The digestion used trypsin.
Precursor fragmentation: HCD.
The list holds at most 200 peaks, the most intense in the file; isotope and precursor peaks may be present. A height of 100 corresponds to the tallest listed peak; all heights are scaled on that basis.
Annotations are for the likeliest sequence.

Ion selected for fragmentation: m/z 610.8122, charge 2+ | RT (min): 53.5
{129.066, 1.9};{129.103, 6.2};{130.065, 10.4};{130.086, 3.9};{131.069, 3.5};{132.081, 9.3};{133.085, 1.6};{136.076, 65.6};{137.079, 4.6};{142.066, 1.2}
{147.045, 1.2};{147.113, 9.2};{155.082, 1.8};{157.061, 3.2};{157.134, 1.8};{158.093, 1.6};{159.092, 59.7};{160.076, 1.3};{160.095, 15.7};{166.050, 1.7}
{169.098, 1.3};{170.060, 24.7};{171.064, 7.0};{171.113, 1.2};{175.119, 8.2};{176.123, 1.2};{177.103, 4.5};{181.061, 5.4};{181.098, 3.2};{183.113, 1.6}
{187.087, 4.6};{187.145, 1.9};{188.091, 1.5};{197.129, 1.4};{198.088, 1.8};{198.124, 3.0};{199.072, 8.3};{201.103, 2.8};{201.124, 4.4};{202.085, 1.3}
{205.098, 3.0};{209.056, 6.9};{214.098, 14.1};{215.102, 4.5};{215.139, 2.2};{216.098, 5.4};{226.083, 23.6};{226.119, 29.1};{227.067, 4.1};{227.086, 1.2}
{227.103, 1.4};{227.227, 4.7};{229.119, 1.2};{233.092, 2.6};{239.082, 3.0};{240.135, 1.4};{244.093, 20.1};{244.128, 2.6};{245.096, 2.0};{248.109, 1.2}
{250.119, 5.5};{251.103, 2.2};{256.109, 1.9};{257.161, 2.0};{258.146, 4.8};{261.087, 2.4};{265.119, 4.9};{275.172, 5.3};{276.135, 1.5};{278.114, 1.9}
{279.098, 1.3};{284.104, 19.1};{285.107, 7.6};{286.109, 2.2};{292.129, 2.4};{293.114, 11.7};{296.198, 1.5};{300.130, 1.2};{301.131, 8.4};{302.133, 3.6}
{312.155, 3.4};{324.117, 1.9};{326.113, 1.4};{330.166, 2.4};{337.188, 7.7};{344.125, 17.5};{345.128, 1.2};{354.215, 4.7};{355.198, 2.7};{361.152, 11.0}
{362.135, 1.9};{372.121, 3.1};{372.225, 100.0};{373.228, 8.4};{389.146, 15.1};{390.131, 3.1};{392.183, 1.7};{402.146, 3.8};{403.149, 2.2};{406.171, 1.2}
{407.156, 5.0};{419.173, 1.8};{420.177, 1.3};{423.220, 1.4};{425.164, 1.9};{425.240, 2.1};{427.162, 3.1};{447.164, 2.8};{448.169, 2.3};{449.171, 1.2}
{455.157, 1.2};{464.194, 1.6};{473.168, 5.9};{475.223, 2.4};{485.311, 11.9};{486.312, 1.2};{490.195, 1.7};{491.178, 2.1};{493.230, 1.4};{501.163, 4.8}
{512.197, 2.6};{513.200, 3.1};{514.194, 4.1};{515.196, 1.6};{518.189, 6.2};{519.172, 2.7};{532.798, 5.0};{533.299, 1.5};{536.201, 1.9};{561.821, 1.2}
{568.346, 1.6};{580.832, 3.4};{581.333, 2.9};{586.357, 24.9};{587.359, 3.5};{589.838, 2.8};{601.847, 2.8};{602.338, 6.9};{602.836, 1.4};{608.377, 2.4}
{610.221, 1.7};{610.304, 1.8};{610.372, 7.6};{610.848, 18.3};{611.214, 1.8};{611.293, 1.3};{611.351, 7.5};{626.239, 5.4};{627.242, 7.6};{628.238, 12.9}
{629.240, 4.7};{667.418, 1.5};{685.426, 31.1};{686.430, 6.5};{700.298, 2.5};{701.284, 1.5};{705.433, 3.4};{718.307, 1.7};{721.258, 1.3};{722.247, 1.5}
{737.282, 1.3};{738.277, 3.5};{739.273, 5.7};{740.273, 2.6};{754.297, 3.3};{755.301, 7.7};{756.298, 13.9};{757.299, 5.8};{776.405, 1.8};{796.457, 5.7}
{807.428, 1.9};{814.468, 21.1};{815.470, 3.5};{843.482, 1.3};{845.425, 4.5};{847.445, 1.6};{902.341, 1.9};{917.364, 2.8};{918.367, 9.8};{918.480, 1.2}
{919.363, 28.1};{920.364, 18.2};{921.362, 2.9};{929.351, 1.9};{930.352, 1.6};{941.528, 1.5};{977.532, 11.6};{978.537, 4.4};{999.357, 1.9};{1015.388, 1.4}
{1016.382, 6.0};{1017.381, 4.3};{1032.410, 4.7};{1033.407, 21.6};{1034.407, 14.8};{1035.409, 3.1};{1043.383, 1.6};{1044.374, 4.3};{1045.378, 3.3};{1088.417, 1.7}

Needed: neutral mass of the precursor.
The m/z less the proton mass (1.00728), all multiplied by 2, is 1219.610 Da.

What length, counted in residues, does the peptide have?
A total of 10 residues.

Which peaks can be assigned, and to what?
y1-18 129.103, y1-17 130.086, imm Y 136.076, imm Y M+1 137.079, y1 147.113, internal-VT-18 183.113, internal-TL-28 187.145, internal-TL-18 197.129, internal-PQ-28 198.124, internal-VT 201.124, internal-TL 215.139, a2 216.098, b2-18 226.083, internal-PQ 226.119, b2-17 227.067, b2-18 M+1 227.086, internal-EV 229.119, b2 244.093, b2 M+1 245.096, internal-NY-28 250.119, y2-18 257.161, y2-17 258.146, internal-YE-28 265.119, y2 275.172, internal-NY 278.114, internal-YE 293.114, internal-EVT-18 312.155, internal-EVT 330.166, y3-18 354.215, y3-17 355.198, y3 372.225, y3 M+1 373.228, b3-18 389.146, b3-17 390.131, internal-YEV 392.183, b3 407.156, y4 485.311, y4 M+1 486.312, internal-YEVT 493.230, b4-18 518.189, b4-17 519.172, b4 536.201, y5-18 568.346, y5 586.357, y5 M+1 587.359, y6-18 667.418, y6 685.426, y6 M+1 686.430, b6-18 718.307, y7-18 796.457, y7 814.468, y7 M+1 815.470, y8 977.532, y8 M+1 978.537

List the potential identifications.
ENYEVTLPQK - 0.99

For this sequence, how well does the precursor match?
Calc. m/z 610.8115, error +1.1 ppm.

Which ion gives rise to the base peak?
The signal at m/z 372.225 corresponds to y3, namely the last 3 residues (PQK), charge 1+.

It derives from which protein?
OCIA domain-containing protein 1 (ociad1, Q6NYD7), residues 228 to 237.